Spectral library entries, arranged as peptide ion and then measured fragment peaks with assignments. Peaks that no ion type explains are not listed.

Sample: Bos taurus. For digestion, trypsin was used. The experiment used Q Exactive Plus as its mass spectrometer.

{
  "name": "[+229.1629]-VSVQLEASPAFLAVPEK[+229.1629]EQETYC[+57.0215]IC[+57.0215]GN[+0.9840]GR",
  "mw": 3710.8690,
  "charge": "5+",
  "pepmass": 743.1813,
  "mz_array": [101.0712, 102.0553, 120.0809, 133.0430, 136.0755, 175.1186, 230.1699, 232.1400, 256.1277, 316.1670, 329.2383, 332.1952, 404.1879, 416.2702, 429.2516, 500.2867, 515.3416, 564.2192, 643.3966, 677.3017, 713.3971, 756.4795, 837.3300, 885.5211, 956.5604, 970.5040, 1000.3878, 1025.5730, 1035.9734, 1043.5889, 1085.5145, 1121.0214],
  "intensity_array": [0.12, 0.31, 0.69, 0.13, 1.00, 0.09, 0.35, 0.73, 0.08, 0.22, 0.13, 0.07, 0.11, 0.19, 0.07, 0.13, 0.28, 0.22, 0.61, 0.12, 0.06, 0.19, 0.10, 0.15, 0.13, 0.08, 0.06, 0.10, 0.62, 0.23, 0.09, 0.08],
  "ion": ["immonium Q", "immonium E", "immonium F", "immonium C(cam)", "immonium Y", "y1", "whole tag", "y2", "internal ASP", "internal PAF", "b1", "internal AFL", "y4", "b2", "internal PAFL", "internal PAFLA", "b3", "y5", "b4", "y6", "internal PEK[+229.1629]E", "b5", "y7", "b6", "b7", "internal PEK[+229.1629]EQE", "y8", "b8-H2O", "y15++", "b8", "y16++", "y17++"]
}
Confidence: near certain

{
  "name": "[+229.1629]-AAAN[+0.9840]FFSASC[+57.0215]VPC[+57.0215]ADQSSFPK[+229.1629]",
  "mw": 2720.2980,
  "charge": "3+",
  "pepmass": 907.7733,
  "mz_array": [120.0807, 133.0429, 159.0763, 230.0947, 230.1696, 232.0748, 248.0696, 258.0901, 273.2130, 301.2075, 329.1263, 347.1019, 372.2418, 376.2750, 443.2776, 444.1528, 473.3277, 558.3068, 572.2139, 620.3981, 677.3820, 683.3335, 705.3763, 707.4269, 794.4565, 824.4477, 852.4409, 905.4987, 921.4651, 922.5123, 939.4780, 1010.5112, 1037.5522, 1079.5376, 1097.5537, 1108.5763, 1229.5862, 1239.5743, 1257.5709, 1328.6464, 1356.6394, 1365.6680],
  "intensity_array": [0.77, 0.15, 0.08, 0.11, 0.53, 0.03, 0.04, 0.18, 0.05, 0.08, 0.11, 0.06, 0.08, 0.30, 0.09, 0.18, 1.00, 0.45, 0.06, 0.12, 0.04, 0.15, 0.43, 0.12, 0.15, 0.04, 0.21, 0.06, 0.11, 0.12, 0.11, 0.08, 0.07, 0.06, 0.05, 0.04, 0.06, 0.04, 0.11, 0.03, 0.09, 0.26],
  "ion": ["immonium F", "immonium C(cam)", "internal SA", "internal PC[+57.0215]-CO", "whole tag", "internal C[+57.0215]A", "internal SC[+57.0215]", "internal PC[+57.0215]", "a1", "b1", "internal PC[+57.0215]A", "internal C[+57.0215]AD", "b2", "y1", "b3", "internal PC[+57.0215]AD", "y2", "b4", "internal PC[+57.0215]ADQ", "y3", "a5", "y10++", "b5", "y4", "y5", "a6", "b6", "y6-NH3", "b7-H2O", "y6", "b7", "b8", "y7", "b9-H2O", "b9", "y8", "a10", "b10-H2O", "b10", "a11", "b11", "y10"]
}
Confidence: near certain

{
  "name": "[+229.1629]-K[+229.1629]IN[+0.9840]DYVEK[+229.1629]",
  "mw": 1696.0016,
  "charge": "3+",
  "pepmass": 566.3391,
  "mz_array": [136.0755, 230.1696, 294.2168, 350.7588, 376.2751, 408.2722, 465.7857, 487.3138, 505.3181, 547.3193, 587.4293, 596.8522, 604.3875, 767.4453, 815.5400, 882.4756, 930.5709, 997.5046],
  "intensity_array": [0.21, 1.00, 0.14, 0.07, 0.23, 0.77, 0.28, 0.03, 0.15, 0.04, 0.03, 0.02, 0.06, 0.12, 0.02, 0.24, 0.03, 0.05],
  "ion": ["immonium Y", "whole tag", "b1++", "b2++", "y1", "b3++", "b4++", "y2-H2O", "y2", "b5++", "b1", "b6++", "y3", "y4", "b3", "y5", "b4", "y6"]
}
Confidence: near certain